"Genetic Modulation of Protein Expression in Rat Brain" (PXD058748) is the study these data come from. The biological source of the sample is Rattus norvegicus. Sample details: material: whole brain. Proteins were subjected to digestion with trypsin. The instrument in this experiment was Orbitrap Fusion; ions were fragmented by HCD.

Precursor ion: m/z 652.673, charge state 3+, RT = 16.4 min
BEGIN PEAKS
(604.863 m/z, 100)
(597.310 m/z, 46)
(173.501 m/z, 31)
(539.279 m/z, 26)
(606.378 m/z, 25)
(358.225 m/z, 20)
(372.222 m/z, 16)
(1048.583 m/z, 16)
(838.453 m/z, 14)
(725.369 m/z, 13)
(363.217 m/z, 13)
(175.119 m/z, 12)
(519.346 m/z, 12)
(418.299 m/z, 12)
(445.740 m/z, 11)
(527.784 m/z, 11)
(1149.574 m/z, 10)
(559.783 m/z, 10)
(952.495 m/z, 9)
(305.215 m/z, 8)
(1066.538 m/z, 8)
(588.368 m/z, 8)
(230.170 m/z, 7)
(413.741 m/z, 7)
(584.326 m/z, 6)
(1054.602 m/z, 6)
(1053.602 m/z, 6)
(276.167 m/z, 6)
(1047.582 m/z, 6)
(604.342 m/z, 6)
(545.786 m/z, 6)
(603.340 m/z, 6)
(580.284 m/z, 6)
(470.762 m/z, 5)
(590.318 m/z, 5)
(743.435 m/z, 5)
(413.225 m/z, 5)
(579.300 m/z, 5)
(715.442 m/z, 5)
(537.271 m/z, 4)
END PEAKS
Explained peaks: 175.119 y1; 276.167 y2; 305.215 cleaved tag; 363.217 b4-H2O^2+; 372.222 b4^2+; 413.225 y3; 418.299 b1; 445.740 b5^2+; 519.346 b2; 559.783 b7^2+; 579.300 y5-H2O; 580.284 y5-NH3; 588.368 b3-H2O; 597.310 y5; 606.378 b3; 715.442 a4; 725.369 y6; 743.435 b4; 838.453 y7; 952.495 y8; 1066.538 y9; 1149.574 y10-CH4SO
Top candidate: [TMTpro]-LTSHM[Oxidation]NNLQPSHTR (prob. 0.99)
Theoretical neutral mass: 1954.9968 Da
Bond coverage: 12 of 13
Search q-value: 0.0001
Observed mass: 1954.997 Da
Order taken from the database: P10-S11